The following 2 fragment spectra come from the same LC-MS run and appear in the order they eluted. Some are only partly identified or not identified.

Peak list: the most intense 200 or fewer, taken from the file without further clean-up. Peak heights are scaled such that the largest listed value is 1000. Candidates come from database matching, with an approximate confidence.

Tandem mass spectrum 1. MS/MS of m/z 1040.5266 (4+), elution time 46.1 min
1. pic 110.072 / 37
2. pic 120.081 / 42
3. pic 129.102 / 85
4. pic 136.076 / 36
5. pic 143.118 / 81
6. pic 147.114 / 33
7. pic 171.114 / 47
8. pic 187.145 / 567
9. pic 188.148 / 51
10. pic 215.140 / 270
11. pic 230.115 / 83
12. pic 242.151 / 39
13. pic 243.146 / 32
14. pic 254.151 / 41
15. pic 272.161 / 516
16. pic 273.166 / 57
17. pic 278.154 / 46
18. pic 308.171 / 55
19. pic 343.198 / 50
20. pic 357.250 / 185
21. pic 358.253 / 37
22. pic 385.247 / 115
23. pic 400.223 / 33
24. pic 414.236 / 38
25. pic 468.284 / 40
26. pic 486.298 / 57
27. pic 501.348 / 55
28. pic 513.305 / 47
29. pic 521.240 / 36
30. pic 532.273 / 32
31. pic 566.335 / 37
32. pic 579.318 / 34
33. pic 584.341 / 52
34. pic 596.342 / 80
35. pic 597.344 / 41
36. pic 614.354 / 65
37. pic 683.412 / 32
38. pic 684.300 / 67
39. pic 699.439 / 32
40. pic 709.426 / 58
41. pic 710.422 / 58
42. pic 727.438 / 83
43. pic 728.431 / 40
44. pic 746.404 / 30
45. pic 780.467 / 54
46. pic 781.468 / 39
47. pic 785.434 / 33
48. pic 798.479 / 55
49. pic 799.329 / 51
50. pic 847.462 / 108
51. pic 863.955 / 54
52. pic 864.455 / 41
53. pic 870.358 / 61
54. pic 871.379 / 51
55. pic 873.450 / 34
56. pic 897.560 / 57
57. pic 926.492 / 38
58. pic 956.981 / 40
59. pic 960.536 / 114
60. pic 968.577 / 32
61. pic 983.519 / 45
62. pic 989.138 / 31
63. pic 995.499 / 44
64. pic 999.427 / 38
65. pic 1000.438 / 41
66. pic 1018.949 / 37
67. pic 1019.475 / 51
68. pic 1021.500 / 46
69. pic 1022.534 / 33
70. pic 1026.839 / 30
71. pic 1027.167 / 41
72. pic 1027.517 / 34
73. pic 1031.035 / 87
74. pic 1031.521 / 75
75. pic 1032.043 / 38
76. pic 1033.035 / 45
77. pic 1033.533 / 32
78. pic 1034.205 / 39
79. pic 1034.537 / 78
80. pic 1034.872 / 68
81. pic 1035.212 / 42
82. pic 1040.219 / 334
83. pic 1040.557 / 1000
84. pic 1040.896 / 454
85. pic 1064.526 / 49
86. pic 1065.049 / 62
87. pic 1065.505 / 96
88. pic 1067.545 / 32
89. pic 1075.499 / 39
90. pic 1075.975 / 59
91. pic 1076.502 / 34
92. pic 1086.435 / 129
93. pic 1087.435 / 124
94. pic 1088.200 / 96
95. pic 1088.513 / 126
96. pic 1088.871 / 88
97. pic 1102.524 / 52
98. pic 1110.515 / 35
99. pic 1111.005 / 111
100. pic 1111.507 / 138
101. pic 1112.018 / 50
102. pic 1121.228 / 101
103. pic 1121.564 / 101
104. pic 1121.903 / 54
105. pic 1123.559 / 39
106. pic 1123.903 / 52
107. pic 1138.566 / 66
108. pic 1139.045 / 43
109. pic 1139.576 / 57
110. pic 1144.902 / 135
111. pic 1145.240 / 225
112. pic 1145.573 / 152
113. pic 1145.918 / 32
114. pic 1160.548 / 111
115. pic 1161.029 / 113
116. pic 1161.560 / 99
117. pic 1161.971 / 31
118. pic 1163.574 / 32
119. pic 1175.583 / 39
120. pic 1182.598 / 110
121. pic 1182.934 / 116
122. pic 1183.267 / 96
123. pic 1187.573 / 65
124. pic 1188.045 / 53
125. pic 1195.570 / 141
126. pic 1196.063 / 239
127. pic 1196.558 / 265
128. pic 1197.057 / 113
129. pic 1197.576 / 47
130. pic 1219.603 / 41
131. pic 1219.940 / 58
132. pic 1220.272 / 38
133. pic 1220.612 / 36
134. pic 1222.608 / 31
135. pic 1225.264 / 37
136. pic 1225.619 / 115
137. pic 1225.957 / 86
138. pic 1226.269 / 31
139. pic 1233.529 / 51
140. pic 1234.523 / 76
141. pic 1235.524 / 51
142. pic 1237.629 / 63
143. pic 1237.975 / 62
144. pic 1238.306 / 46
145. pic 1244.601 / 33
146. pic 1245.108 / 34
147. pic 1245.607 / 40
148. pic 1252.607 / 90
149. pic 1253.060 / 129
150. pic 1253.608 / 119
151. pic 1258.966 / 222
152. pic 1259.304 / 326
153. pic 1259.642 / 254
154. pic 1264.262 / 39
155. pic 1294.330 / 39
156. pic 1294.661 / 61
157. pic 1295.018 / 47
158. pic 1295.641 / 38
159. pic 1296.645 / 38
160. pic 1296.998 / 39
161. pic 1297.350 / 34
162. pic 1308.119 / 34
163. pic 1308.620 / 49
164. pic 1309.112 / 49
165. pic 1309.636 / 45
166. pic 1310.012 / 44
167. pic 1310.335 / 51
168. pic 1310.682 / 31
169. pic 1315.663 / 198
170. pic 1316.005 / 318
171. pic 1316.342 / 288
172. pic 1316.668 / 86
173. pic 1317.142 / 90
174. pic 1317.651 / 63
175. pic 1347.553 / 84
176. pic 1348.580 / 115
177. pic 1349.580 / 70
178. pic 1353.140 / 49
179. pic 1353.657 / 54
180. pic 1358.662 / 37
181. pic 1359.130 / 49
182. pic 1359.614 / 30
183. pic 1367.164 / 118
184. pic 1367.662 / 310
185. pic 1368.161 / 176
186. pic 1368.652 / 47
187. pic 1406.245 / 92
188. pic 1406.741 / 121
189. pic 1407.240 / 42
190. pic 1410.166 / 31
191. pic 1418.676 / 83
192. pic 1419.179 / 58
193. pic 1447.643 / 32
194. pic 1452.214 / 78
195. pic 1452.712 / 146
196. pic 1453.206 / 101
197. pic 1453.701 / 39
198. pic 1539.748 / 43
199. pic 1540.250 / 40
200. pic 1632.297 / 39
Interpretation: TLGITQLAVAINKMDTVNFSEADYNEMKKM[Oxidation]LGDQLLK
P(correct): 50%
Other possibilities: TLGITQLAVAINKMDTVNFSEADYNEM[Oxidation]KKMLGDQLLK - 40%
From protein: Elongation factor 1-alpha (tuf, Q6LXI1)
What each peak is (first sequence):
m/z 120.08: Imm-F
m/z 129.10: y1-H2O
m/z 136.08: Imm-Y
m/z 143.12: int LG-CO
m/z 147.11: y1
m/z 171.11: int LG
m/z 187.15: y3++
m/z 215.14: b2
m/z 230.12: int TQ
m/z 242.15: int QL
m/z 243.15: int NK
m/z 254.15: b3-H2O
m/z 272.16: b3
m/z 273.17: b3 isotope
m/z 343.20: int ITQ
m/z 357.25: a4
m/z 358.25: a4 isotope
m/z 385.25: b4
m/z 400.22: int GITQ
m/z 414.24: int TQLA
m/z 468.28: b5-H2O
m/z 486.30: b5
m/z 501.35: y4
m/z 596.34: b6-H2O
m/z 597.34: b6-H2O isotope
m/z 614.35: b6
m/z 699.44: a7
m/z 709.43: b7-H2O
m/z 710.42: b7-NH3
m/z 727.44: b7
m/z 780.47: b8-H2O
m/z 781.47: b8-H2O isotope
m/z 785.43: b15++
m/z 798.48: b8
m/z 863.96: y14++
m/z 864.46: y14++ isotope
m/z 897.56: b9
m/z 956.98: y16++
m/z 968.58: b10
m/z 1021.50: y17++
m/z 1026.84: y26+++
m/z 1027.17: y26+++ isotope
m/z 1064.53: y27+++
m/z 1088.20: y28+++
m/z 1121.23: y29+++
m/z 1121.56: y29+++ isotope
m/z 1121.90: y29+++ 2nd isotope
m/z 1138.57: y19++
m/z 1144.90: y30+++
m/z 1145.24: y30+++ isotope
m/z 1145.57: y30+++ 2nd isotope
m/z 1163.57: y20-CH4SO++
m/z 1182.60: y31+++
m/z 1182.93: y31+++ isotope
m/z 1183.27: y31+++ 2nd isotope
m/z 1195.57: y20++
m/z 1196.06: y20++ isotope
m/z 1196.56: y20++ 2nd isotope
m/z 1197.06: y20++ 3rd isotope
m/z 1225.26: y32+++
m/z 1258.97: y33+++
m/z 1259.30: y33+++ isotope
m/z 1259.64: y33+++ 2nd isotope
m/z 1295.64: y22++
m/z 1315.66: y35+++
m/z 1316.01: y35+++ isotope
m/z 1316.34: y35+++ 2nd isotope
m/z 1316.67: y35+++ 3rd isotope
m/z 1353.14: y23++
m/z 1410.17: y24-NH3++
m/z 1418.68: y24++
m/z 1419.18: y24++ isotope
m/z 1539.75: y26++
m/z 1540.25: y26++ isotope

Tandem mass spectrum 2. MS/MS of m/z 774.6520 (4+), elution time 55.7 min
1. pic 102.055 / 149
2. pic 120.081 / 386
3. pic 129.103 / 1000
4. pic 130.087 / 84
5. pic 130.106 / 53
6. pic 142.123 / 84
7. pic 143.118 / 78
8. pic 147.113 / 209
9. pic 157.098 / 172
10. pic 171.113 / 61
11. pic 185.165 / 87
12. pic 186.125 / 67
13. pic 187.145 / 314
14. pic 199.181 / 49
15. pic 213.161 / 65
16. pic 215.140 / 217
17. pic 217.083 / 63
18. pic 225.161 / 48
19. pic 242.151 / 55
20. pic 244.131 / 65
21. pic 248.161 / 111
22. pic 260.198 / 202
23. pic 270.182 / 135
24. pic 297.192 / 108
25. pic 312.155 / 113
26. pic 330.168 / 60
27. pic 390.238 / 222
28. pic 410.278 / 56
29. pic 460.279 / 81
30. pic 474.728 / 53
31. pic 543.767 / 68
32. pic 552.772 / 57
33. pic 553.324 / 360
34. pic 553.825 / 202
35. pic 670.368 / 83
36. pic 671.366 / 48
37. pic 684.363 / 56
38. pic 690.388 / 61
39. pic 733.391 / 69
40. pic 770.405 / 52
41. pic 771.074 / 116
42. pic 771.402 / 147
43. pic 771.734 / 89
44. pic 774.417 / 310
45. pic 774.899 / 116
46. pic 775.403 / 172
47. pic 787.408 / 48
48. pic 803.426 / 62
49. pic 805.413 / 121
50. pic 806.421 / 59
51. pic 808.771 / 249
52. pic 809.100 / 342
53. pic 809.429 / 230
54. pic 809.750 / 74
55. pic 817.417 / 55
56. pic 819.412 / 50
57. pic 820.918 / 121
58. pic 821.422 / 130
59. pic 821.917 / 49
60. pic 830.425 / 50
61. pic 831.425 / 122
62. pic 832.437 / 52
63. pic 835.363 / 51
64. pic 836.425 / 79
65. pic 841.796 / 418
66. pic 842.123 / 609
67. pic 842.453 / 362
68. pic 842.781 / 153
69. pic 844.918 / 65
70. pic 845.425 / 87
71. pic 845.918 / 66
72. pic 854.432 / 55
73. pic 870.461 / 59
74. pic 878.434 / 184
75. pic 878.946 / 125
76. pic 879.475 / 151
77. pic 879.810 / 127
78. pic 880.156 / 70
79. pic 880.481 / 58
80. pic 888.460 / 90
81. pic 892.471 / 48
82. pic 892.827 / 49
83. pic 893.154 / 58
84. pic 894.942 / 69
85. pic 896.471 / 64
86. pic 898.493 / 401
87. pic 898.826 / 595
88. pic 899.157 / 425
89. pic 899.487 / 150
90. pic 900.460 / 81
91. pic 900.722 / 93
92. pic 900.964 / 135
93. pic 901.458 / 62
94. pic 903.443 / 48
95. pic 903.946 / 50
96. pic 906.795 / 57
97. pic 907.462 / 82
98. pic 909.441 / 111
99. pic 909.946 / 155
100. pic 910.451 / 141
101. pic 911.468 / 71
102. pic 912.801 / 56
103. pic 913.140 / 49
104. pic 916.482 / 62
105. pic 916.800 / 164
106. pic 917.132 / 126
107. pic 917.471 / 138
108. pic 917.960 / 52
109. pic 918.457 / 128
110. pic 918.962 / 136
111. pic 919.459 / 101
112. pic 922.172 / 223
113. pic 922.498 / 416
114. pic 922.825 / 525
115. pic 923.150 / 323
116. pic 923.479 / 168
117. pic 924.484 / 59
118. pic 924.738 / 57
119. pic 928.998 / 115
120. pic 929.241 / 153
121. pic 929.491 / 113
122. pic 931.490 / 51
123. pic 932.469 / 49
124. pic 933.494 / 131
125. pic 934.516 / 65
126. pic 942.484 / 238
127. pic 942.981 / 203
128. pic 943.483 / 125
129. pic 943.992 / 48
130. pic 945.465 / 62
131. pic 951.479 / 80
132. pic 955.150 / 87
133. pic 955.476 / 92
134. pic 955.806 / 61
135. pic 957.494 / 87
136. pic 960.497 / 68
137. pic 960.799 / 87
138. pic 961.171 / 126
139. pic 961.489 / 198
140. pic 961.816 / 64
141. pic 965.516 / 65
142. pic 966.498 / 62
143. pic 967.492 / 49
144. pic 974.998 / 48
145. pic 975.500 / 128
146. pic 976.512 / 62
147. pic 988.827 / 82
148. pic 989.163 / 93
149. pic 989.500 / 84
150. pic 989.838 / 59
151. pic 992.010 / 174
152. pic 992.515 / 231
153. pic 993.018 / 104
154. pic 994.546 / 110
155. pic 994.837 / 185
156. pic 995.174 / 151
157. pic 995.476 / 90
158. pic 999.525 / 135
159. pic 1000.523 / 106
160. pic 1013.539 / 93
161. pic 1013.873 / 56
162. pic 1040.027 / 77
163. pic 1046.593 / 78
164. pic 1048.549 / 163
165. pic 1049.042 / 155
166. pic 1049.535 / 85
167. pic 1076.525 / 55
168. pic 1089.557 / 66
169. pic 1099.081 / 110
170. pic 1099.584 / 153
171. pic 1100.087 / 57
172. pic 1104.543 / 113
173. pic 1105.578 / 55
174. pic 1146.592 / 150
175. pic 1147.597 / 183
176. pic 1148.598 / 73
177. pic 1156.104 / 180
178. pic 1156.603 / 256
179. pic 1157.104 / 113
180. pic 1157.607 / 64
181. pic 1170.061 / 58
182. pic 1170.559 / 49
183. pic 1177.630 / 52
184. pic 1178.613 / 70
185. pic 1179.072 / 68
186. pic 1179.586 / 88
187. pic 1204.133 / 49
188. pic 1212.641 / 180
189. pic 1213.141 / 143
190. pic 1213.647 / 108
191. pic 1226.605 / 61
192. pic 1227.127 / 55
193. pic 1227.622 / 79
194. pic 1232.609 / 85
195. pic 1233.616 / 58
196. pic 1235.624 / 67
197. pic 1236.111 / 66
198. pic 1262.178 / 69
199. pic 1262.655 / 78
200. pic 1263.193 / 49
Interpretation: ITDPAKLMEFIEQEEKM[Oxidation]LKDMVAEIK
P(correct): 99%
Share of listed intensity explained: 22% | Residues whose order the peaks leave open: P4-K6, M8-E9, I11-E12, Q13-M17, L18-K19, M21-V22, A23-E24
What each peak is:
m/z 102.06: Imm-E
m/z 120.08: Imm-F
m/z 129.10: y1-H2O
m/z 130.09: y1-NH3
m/z 130.11: y1-H2O isotope
m/z 147.11: y1
m/z 187.15: a2
m/z 215.14: b2
m/z 260.20: y2
m/z 297.19: int PAK
m/z 312.16: b3-H2O
m/z 330.17: b3
m/z 410.28: int PAKL
m/z 460.28: y4
m/z 690.39: y6
m/z 787.41: y7-H2O
m/z 805.41: y7
m/z 806.42: y7 isotope
m/z 845.43: y14-H2O++
m/z 854.43: y14++
m/z 909.95: y15-H2O++
m/z 910.45: y15-H2O++ isotope
m/z 916.48: y8-NH3
m/z 966.50: y16-H2O++
m/z 975.50: y16++
m/z 994.84: y25+++
m/z 995.17: y25+++ isotope
m/z 999.53: b9
m/z 1000.52: b9 isotope
m/z 1040.03: y17-H2O++
m/z 1046.59: y9
m/z 1104.54: y18-H2O++
m/z 1146.59: b10
m/z 1147.60: b10 isotope
m/z 1148.60: b10 2nd isotope
m/z 1170.06: y19-H2O++
m/z 1170.56: y19-H2O++ isotope
m/z 1179.07: y19++
m/z 1226.61: y20-H2O++
m/z 1235.62: y20++

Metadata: Species in the dataset: Nitratidesulfovibrio vulgaris str. Hildenborough and Methanococcus maripaludis S2. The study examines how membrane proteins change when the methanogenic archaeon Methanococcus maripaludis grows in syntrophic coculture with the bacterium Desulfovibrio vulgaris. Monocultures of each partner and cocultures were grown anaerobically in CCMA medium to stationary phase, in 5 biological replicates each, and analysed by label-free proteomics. Conditions of this sample: treatment: monoculture; material: whole cells; medium: CCMA medium, anaerobic, 37 °C; time: stationary phase. The peptides result from digestion with trypsin. The mass spectrometer used was Orbitrap Exploris 480, with HCD as the fragmentation method.